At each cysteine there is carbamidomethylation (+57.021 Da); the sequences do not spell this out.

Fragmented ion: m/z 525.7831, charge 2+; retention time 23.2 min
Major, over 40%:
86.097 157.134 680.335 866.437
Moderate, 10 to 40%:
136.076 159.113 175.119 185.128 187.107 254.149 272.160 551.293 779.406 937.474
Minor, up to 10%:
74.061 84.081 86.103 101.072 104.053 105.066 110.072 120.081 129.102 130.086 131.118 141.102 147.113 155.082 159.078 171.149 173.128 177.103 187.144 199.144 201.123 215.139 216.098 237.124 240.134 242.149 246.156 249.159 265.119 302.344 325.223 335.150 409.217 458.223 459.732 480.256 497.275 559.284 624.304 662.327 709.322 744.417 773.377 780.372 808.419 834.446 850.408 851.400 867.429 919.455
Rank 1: LASVEAAYAR - secure
Formula: C46H75N13O15 | Error: +1.0 ppm | Intensity explained: 69% | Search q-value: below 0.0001 | Order not fixed by the main ion series: none
Identified fragments: L/I immonium (86.10), Y immonium (136.08), a2 (157.13), internal-AS (159.08), internal-SV-CO (159.11), y1 (175.12), b2 (185.13), internal-SV (187.11), y2 (246.16), b3-H2O (254.15), b3 (272.16), y3 (409.22), y4 (480.26), y5 (551.29), y6-H2O (662.33), y6 (680.34), y7 (779.41), y8 (866.44), y9-H2O (919.46), y9 (937.47)

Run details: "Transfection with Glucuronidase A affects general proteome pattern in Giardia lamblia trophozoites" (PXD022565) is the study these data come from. Species of origin: Giardia duodenalis assemblage B. Sample conditions: strain: WBC6; material: trophozoites; genotype: wild type (untransfected); medium: modified TYI-S-33. Proteolytic enzyme: trypsin. Spectra from Q Exactive HF, fragmentation method HCD.